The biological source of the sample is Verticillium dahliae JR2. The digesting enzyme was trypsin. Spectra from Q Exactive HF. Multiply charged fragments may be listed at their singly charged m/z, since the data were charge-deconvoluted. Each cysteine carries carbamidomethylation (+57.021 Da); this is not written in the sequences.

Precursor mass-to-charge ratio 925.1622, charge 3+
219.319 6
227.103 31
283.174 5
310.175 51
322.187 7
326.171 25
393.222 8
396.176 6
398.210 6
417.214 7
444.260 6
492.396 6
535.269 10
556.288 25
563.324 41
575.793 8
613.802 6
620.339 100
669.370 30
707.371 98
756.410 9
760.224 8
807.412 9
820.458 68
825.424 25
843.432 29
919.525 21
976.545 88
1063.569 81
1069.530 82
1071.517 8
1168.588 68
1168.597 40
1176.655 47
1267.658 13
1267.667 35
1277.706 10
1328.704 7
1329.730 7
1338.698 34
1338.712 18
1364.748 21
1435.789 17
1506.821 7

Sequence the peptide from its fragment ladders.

The precursor's neutral mass is 2772.465 Da, given m/z 925.1622 and charge 3+.

y ions: C-terminus first, starting mass water plus a proton (19.018):
y2 310.175: +291.157 = maybe K + Y; order not shown
y(n) 563.324: +253.149 = maybe P + R; order not shown
y(n) 620.339: +57.015 = G
y(n) 707.371: +87.032 = S
y(n) 820.458: +113.087 = L/I
y(n) 919.525: +99.067 = V
y(n) 976.545: +57.020 = G
y(n) 1063.569: +87.024 = S
y(n) 1176.655: +113.086 = L/I
y(n) 1277.706: +101.051 = T
y(n) 1364.748: +87.042 = S
y(n) 1435.789: +71.041 = A
y(n) 1506.821: +71.032 = A
MH+ - last y ion: 1266.65 = a stretch that the mass alone does not identify

From a start of one proton (1.007), the b ions read from the N-terminal end:
b(n) 322.187: +321.180 = a stretch that the mass alone does not identify
b(n) 393.222: +71.035 = A
b(n) 556.288: +163.066 = Y
b(n) 669.370: +113.082 = L/I
b(n) 756.410: +87.040 = S
b(n) 843.432: +87.022 = S
b(n) 1069.530: +226.098 = maybe E + P; order not shown
b(n) 1168.597: +99.067 = V
b(n) 1267.667: +99.070 = V
b(n) 1338.698: +71.031 = A

Putting the steps together: {321.180}AYLSS{226.098}VVAASTLSGVLSG{253.149}{291.157}. This is not a full sequence. Leu and Ile weigh the same, so both are written L.

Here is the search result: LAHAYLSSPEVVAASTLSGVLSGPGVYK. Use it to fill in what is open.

- LAH: calculated 321.180, observed 321.180
- PE: calculated 226.095, observed 226.098
- PGV: calculated 253.143, observed 253.149
- YK: calculated 291.158, observed 291.157
Calculated mass 2772.470 Da; observed 2772.465 Da.

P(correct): 99%
Peak identities: 620.339 y6, 707.371 y7, 976.545 y10, 1069.530 b10, 1063.569 y11, 820.458 y8, 310.175 y2, 1176.655 y12, 563.324 y5, 1168.597 b11, 1267.667 b12, 1338.698 b13, 227.103 internal PE, 669.370 b6, 843.432 b8, 326.171 internal PEV, 556.288 b5, 825.424 b8-H2O, 919.525 y9, 1364.748 y14, 1435.789 y15, 1277.706 y13, 535.269 b10^2+, 756.410 b7, 393.222 b4, 575.793 b11-H2O^2+, 1506.821 y16, 322.187 b3, 417.214 internal PGVY